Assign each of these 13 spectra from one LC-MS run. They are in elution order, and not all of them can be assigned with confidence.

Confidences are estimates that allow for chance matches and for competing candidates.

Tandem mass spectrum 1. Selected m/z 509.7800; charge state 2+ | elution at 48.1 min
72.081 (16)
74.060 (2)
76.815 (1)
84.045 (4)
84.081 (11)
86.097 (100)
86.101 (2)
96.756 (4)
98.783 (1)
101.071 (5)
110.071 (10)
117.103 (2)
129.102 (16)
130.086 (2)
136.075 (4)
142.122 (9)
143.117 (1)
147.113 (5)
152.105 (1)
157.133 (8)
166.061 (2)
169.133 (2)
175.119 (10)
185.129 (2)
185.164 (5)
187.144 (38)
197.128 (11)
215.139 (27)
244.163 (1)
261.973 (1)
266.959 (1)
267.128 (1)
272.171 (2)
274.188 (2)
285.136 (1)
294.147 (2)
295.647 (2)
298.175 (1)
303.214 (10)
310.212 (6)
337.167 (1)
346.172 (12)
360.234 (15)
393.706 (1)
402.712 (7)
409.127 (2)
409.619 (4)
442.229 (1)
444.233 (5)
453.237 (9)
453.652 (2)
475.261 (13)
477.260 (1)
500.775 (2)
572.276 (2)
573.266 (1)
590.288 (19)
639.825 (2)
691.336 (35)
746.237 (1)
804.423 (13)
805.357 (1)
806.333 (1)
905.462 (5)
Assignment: not identified

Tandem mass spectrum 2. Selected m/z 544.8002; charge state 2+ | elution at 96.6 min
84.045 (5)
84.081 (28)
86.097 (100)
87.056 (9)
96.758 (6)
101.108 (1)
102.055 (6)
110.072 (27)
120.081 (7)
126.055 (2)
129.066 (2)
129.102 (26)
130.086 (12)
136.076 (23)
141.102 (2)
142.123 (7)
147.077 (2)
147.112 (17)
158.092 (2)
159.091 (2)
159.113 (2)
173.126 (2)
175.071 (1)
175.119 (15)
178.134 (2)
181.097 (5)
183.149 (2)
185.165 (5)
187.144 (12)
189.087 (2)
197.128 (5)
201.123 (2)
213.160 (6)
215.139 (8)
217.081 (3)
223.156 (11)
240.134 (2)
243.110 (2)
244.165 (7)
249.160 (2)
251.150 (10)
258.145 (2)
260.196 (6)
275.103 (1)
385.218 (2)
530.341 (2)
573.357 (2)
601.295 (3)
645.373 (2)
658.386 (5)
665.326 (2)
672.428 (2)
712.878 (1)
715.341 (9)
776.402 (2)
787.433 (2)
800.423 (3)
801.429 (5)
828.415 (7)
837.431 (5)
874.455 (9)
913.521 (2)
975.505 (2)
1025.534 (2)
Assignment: ITSEDGVIVR, leaning
Fragment ions: 84.045 imm. E-H2O; 86.097 imm. L/I; 102.055 imm. E; 158.092 y1-NH3; 175.119 y1; 187.144 a2; 197.128 b2-H2O; 215.139 b2; 385.218 y7-H2O 2+; 658.386 y6; 787.433 y7; 874.455 y8; 975.505 y9

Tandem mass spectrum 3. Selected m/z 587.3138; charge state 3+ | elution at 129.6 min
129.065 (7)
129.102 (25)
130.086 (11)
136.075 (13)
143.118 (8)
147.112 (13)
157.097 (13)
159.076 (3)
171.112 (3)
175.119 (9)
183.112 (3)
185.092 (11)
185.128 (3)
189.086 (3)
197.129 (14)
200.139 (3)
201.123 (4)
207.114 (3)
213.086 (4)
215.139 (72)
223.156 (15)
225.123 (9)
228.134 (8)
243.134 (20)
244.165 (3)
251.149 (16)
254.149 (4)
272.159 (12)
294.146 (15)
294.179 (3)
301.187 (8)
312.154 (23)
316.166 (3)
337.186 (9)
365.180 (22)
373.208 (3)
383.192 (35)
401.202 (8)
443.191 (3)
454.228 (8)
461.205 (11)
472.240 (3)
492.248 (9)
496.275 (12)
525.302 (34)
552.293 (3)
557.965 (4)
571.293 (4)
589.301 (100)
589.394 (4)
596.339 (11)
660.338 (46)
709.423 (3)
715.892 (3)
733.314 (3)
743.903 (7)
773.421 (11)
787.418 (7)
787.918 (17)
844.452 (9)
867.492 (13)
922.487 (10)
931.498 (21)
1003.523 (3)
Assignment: no reliable match

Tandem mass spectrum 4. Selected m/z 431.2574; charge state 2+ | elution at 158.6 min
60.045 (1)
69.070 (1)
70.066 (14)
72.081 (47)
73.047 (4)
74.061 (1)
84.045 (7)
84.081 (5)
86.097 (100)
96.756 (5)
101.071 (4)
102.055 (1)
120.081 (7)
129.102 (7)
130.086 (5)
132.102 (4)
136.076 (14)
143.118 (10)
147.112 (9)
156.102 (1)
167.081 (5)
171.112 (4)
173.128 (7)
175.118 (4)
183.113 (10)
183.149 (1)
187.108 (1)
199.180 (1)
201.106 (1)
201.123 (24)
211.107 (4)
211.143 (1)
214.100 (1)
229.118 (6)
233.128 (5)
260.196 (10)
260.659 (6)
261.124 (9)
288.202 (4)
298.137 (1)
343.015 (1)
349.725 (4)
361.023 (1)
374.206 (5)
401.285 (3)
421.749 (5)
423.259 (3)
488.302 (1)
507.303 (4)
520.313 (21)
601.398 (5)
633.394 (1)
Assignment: EVLPYLK, leaning
Fragment ions: 70.066 imm. P; 72.081 imm. V; 84.045 imm. E-H2O; 84.081 imm. K-NH3; 86.097 imm. L/I; 102.055 a1; 129.102 y1-H2O; 130.086 y1-NH3; 136.076 imm. Y; 147.112 y1; 183.149 internal LP-CO; 201.123 a2; 211.107 b2-H2O; 211.143 internal LP; 229.118 b2; 233.128 internal PY-CO; 260.196 y2; 260.659 y4 2+; 261.124 internal PY; 374.206 internal LPY; 423.259 y3; 520.313 y4; 633.394 y5

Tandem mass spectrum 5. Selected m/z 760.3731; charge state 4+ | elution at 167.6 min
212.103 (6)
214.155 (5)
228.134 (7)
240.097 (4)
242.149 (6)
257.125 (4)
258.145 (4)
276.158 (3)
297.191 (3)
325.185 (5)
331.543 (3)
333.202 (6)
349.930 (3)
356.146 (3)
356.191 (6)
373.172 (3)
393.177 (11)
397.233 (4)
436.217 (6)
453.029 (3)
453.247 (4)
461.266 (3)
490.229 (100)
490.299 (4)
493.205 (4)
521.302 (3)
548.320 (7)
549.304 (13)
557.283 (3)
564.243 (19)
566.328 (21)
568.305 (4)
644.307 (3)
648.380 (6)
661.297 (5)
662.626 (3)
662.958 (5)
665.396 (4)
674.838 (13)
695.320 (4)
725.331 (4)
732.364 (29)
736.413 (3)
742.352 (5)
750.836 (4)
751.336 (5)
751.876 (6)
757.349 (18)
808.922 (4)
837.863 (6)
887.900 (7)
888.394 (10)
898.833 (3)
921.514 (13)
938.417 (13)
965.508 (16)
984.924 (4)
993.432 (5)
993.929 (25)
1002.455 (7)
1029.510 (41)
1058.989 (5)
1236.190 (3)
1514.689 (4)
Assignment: no confident match

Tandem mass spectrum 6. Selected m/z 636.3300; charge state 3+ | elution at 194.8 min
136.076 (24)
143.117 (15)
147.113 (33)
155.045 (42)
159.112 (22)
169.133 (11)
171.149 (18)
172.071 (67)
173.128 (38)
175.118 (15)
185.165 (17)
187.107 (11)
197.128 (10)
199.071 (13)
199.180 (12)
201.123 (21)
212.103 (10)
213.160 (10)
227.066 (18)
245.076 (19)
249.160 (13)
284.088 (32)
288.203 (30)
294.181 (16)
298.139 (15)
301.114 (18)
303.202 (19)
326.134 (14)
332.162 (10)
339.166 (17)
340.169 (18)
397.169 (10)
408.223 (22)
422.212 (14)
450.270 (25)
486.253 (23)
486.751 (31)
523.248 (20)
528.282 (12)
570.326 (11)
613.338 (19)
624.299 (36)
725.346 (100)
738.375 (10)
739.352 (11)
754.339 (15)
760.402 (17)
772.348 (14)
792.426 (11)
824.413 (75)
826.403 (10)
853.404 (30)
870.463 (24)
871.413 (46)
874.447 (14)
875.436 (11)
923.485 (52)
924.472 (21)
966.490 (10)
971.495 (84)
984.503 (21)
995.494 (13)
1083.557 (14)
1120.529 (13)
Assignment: no peptide assigned
Several fragments fit a peptide of similar m/z: GNEPNFYFGVK, charge 2, m/z 636.31; its peaks: 147.113 y1; 172.071 b2; 301.114 b3; 303.202 y3; 450.270 y4; 613.338 y5; 760.402 y6; 874.447 y7; 971.495 y8

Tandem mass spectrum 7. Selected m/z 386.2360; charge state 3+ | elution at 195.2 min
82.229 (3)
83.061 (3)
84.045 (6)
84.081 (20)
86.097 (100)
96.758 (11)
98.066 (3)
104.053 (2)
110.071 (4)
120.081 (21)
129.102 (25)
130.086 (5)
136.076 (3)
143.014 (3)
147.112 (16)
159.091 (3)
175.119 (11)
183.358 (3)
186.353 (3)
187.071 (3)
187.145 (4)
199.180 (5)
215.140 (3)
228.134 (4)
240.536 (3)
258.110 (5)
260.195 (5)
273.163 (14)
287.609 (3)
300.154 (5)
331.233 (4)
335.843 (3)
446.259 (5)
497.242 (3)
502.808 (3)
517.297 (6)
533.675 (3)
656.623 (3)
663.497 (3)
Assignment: unidentified

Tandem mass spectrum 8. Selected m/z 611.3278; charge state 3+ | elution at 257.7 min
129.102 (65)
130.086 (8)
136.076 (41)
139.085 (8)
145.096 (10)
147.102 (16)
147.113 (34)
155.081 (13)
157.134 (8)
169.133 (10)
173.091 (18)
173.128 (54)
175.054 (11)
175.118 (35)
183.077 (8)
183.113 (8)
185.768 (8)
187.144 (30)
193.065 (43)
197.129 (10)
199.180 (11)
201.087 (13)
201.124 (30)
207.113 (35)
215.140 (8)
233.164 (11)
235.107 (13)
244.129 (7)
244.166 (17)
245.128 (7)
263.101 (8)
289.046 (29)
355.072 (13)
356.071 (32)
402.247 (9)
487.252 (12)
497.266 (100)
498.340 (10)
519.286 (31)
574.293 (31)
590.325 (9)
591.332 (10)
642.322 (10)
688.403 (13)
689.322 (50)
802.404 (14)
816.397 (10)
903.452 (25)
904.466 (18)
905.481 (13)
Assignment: not identified

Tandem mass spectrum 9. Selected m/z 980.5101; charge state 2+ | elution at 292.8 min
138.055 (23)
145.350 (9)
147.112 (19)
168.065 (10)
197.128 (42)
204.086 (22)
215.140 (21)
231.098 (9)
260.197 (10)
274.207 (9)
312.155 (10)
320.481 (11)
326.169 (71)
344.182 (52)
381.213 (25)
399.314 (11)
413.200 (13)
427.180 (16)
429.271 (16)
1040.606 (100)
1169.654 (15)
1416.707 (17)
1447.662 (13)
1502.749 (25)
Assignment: no confident match

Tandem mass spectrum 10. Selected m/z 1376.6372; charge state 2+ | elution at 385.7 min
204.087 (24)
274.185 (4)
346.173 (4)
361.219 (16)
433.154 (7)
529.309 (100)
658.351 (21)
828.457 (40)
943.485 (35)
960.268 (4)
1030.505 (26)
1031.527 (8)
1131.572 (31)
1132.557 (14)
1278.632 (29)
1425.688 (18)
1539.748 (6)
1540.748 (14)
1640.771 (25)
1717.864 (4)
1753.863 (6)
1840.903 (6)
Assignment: unassigned

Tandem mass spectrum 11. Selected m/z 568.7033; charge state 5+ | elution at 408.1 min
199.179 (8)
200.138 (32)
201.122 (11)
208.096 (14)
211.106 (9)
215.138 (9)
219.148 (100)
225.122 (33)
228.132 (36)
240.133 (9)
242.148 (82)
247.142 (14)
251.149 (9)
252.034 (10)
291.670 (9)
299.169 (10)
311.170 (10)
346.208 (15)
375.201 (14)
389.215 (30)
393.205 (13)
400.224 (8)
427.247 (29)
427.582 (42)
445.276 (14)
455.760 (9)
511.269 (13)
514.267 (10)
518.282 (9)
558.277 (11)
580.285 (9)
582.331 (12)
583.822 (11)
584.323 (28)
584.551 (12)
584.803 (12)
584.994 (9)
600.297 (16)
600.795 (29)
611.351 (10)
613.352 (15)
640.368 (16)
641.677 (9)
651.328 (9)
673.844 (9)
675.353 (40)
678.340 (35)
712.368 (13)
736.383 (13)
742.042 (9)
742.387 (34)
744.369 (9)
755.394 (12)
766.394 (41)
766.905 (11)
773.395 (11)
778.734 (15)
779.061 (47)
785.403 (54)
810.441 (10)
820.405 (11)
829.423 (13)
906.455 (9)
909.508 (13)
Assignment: unidentified

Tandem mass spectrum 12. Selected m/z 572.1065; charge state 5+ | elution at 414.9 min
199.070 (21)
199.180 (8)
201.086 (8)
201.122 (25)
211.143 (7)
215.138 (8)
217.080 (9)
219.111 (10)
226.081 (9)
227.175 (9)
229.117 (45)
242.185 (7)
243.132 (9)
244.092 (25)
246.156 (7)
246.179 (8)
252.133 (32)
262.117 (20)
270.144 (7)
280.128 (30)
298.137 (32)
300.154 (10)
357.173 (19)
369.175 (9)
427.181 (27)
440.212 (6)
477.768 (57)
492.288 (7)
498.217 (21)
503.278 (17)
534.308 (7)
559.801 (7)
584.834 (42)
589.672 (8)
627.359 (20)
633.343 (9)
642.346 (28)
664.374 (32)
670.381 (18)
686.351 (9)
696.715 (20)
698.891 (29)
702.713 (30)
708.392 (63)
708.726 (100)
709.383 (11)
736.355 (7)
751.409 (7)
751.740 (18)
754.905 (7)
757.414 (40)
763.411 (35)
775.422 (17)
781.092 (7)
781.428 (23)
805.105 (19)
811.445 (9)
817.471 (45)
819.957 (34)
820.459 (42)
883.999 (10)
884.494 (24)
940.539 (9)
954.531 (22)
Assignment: unidentified

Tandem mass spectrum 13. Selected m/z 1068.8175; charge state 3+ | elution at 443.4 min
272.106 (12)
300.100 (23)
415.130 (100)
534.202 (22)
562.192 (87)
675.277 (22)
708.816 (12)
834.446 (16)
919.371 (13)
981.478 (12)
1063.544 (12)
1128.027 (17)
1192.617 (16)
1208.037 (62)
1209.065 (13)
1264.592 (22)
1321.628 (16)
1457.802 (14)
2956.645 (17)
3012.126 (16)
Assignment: unknown

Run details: Sample from Trichoplax sp. H2. Conditions of this sample: material: whole animals. Enzyme: trypsin. The measurements used Q Exactive as the mass spectrometer and HCD for fragmentation.